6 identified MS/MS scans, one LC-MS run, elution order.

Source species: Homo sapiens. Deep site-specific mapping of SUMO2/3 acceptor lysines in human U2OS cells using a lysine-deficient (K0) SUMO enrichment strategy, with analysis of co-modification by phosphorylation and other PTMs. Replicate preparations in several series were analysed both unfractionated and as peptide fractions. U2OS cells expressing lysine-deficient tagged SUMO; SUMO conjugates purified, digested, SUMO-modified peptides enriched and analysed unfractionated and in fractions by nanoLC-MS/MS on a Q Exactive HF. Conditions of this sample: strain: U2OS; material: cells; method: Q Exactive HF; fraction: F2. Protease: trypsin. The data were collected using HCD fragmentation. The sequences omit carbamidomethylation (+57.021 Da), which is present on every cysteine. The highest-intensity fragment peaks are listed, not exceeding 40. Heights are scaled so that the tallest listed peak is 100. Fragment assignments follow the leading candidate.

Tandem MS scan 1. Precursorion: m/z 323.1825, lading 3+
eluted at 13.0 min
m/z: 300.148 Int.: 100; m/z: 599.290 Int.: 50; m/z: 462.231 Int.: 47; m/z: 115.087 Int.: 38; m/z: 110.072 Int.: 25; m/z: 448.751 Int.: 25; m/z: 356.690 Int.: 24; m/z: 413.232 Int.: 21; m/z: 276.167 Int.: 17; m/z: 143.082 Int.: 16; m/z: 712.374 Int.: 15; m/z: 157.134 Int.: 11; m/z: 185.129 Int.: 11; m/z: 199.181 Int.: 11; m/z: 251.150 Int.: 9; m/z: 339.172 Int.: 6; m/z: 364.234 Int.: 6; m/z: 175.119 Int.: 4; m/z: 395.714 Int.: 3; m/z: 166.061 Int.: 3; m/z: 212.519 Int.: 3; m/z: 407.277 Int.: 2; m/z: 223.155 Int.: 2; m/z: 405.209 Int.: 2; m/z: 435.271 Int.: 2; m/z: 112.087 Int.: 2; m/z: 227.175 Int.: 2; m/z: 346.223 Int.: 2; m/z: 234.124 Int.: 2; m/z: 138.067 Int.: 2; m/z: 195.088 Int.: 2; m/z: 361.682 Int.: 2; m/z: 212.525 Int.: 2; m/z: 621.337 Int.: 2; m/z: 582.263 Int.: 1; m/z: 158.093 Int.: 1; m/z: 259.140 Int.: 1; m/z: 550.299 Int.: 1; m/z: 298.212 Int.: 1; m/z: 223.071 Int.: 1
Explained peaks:
- 175.119: y1
- 276.167: y2
- 405.209: y3
- 462.231: y4
- 599.290: y5
- 300.148: y5++
- 712.374: y6
- 356.690: y6++
- 413.232: y7++
- 448.751: y8++
- 143.082: b2
- 158.093: y1-NH3
- 259.140: y2-NH3
- 582.263: y5-NH3
- 115.087: a2
- 157.134: AL-CO internal
- 185.129: AL internal
- 195.088: HG internal
- 199.181: LL-CO internal
- 223.155: LH-CO internal
- 227.175: LL internal
- 251.150: LH internal
- 298.212: ALL internal
- 364.234: LLH internal
- 435.271: ALLH internal
- 110.072: immonium H
- 112.087: immonium R-NH3
Rank 1: AALLHGETR 0.99
Elemental formula: C41H70N14O13 | Monoisotopic mass: 966.5247 Da

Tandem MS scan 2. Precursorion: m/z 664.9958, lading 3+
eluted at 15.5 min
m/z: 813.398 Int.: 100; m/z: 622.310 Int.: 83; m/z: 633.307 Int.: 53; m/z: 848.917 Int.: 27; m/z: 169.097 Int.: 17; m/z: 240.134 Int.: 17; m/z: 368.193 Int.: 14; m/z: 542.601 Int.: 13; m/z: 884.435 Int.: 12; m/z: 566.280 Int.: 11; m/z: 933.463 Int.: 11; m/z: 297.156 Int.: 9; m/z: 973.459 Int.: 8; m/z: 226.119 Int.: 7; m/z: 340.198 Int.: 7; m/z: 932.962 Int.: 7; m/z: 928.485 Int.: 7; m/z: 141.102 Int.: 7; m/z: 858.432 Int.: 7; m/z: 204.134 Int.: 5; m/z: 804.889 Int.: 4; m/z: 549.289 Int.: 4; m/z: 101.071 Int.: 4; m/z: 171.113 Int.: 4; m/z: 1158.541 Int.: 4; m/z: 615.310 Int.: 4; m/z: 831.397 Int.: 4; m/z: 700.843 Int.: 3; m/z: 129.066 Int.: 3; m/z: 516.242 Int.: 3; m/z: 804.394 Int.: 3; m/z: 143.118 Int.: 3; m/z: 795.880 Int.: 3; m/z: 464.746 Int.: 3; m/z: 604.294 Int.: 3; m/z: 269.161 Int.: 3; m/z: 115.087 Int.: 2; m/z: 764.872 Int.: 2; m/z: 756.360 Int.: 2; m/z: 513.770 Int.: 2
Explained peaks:
- 204.134: y2
- 604.294: y6
- 928.485: y9
- 464.746: y9++
- 700.843: y13++
- 764.872: y14++
- 813.398: y15++
- 848.917: y16++
- 884.435: y17++
- 932.962: y18++
- 622.310: y18+++
- 129.066: b2
- 226.119: b3
- 297.156: b4
- 368.193: b5
- 756.360: y14-NH3++
- 804.394: y15-H2O++
- 804.889: y15-NH3++
- 101.071: a2
- 269.161: a4
- 340.198: a5
- 141.102: AP-CO internal
- 169.097: AP internal
- 240.134: APA internal
- 933.463: y18++ isotope
Rank 1: GAPAAPQQQSEPARPSSEGK 0.90
Elemental formula: C82H133N27O31 | Monoisotopic mass: 1991.9661 Da

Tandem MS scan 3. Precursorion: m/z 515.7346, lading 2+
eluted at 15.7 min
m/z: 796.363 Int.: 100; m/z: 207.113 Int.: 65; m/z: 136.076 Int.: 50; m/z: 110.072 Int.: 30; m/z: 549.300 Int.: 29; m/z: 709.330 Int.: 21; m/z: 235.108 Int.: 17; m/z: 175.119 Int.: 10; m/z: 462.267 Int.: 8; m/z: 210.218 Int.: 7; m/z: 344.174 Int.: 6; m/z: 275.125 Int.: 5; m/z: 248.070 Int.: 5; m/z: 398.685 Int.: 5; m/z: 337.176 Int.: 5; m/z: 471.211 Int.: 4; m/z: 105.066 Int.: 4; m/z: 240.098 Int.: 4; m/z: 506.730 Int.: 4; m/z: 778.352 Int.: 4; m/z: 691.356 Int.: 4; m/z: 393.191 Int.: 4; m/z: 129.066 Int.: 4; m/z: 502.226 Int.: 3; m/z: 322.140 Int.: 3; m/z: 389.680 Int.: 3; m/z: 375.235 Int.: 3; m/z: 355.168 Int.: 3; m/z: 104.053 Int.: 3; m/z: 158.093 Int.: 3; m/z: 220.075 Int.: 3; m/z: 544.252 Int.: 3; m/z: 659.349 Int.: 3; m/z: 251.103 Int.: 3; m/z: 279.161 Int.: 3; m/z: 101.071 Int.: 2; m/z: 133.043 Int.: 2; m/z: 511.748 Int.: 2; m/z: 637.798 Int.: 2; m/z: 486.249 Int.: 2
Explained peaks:
- 175.119: y1
- 375.235: y3
- 462.267: y4
- 549.300: y5
- 709.330: y6
- 355.168: y6++
- 796.363: y7
- 398.685: y7++
- 235.108: b2
- 322.140: b3
- 158.093: y1-NH3
- 778.352: y7-H2O
- 389.680: y7-H2O++
- 471.211: y8-H2O++
- 207.113: a2
- 506.730: parent-H2O++
- 220.075: SC-CO internal
- 248.070: SC internal
- 251.103: YS internal
- 133.043: immonium C(cam)
- 136.076: immonium Y
Rank 1: AYSCSSSLR 0.99
Elemental formula: C41H67N13O16S | Monoisotopic mass: 1029.4549 Da

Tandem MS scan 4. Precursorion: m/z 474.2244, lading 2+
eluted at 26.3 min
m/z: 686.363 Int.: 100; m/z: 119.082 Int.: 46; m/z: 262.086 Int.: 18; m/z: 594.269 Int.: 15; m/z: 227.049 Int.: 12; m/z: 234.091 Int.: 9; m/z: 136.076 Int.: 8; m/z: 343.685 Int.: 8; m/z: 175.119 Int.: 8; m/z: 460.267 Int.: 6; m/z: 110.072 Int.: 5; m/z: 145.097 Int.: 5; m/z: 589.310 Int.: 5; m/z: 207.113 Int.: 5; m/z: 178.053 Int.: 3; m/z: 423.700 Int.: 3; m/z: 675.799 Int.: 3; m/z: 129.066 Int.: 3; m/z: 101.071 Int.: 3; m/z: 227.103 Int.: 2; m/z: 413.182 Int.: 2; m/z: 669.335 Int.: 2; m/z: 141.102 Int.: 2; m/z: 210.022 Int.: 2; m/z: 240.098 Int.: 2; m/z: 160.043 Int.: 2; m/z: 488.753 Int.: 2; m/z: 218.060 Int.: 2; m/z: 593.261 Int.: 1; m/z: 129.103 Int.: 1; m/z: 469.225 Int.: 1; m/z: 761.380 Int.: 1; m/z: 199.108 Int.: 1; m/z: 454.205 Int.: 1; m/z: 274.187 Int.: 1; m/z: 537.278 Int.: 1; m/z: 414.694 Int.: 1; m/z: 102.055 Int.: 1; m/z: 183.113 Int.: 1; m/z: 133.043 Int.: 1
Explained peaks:
- 175.119: y1
- 274.187: y2
- 460.267: y3
- 589.310: y4
- 686.363: y5
- 343.685: y5++
- 423.700: y6++
- 262.086: b2
- 669.335: y5-NH3
- 414.694: y6-H2O++
- 234.091: a2
- 199.108: PE-CO internal
- 227.103: PE internal
- 413.182: PEW internal
- 102.055: immonium E
- 133.043: immonium C(cam)
Rank 1: TCPEWVR 0.99
Elemental formula: C41H62N12O12S | Monoisotopic mass: 946.4331 Da

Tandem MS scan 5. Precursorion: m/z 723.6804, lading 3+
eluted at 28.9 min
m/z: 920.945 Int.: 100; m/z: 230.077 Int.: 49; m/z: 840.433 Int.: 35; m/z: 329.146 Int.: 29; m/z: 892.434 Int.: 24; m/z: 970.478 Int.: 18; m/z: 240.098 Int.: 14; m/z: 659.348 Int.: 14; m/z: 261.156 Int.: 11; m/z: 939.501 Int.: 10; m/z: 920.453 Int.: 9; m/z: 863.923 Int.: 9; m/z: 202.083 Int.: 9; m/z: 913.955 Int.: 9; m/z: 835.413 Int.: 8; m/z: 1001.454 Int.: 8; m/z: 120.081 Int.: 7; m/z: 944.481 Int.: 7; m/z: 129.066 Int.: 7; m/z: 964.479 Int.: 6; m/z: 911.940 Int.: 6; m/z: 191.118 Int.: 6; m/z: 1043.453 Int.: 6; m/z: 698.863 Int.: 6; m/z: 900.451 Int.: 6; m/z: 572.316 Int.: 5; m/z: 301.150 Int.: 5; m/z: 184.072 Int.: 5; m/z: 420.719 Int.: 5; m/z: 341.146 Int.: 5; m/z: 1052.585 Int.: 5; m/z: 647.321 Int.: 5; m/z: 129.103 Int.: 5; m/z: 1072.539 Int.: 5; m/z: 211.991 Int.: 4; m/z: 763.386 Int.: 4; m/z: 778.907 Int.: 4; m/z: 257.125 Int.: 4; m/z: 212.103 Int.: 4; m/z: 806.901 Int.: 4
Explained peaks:
- 261.156: y2
- 840.433: y8
- 420.719: y8++
- 939.501: y9
- 1052.585: y10
- 698.863: y13++
- 763.386: y14++
- 806.901: y15++
- 835.413: y16++
- 863.923: y17++
- 892.434: y18++
- 920.945: y19++
- 970.478: y20++
- 647.321: y20+++
- 230.077: b2
- 329.146: b3
- 129.103: y1-H2O
- 911.940: y19-H2O++
- 202.083: a2
- 301.150: a3
- 212.103: PGG internal
Rank 1: NDVGGGGSESQELVPRPGGN(deam)NK 0.90; NDVGGGGSESQELVPRPGGNN(deam)K 0.10
Positional isomers that this scan does not fully resolve.
Elemental formula: C87H141N29O36 | Monoisotopic mass: 2168.0094 Da

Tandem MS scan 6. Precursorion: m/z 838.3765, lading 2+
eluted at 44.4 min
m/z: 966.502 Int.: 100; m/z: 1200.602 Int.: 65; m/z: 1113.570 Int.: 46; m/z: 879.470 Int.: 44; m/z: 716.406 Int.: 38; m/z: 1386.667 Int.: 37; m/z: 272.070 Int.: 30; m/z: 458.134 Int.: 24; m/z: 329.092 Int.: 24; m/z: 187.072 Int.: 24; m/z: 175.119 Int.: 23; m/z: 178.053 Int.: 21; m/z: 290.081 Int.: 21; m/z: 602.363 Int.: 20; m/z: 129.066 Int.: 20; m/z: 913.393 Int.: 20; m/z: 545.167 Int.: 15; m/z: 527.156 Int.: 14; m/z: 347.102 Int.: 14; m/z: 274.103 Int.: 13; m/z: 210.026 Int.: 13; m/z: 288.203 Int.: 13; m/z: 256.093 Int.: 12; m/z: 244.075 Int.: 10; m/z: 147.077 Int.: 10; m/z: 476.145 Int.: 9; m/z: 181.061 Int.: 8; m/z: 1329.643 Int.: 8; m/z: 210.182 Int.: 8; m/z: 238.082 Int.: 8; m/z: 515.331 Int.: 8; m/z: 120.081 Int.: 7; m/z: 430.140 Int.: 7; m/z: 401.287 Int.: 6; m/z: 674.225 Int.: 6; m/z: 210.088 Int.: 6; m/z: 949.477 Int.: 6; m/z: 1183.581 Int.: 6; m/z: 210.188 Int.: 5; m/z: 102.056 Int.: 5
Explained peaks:
- 175.119: y1
- 288.203: y2
- 401.287: y3
- 515.331: y4
- 602.363: y5
- 716.406: y6
- 879.470: y7
- 966.502: y8
- 1113.570: y9
- 1200.602: y10
- 1329.643: y11
- 1386.667: y12
- 290.081: b2
- 347.102: b3
- 476.145: b4
- 949.477: y8-NH3
- 1183.581: y10-NH3
- 272.070: b2-H2O
- 329.092: b3-H2O
- 458.134: b4-H2O
- 545.167: b5-H2O
- 102.056: a1
- 187.072: GE internal
- 256.093: GES-H2O internal
- 274.103: GES internal
- 120.081: immonium F
Rank 1: ECGESFSYNSNLIR 0.99
Elemental formula: C70H106N20O26S | Monoisotopic mass: 1674.7308 Da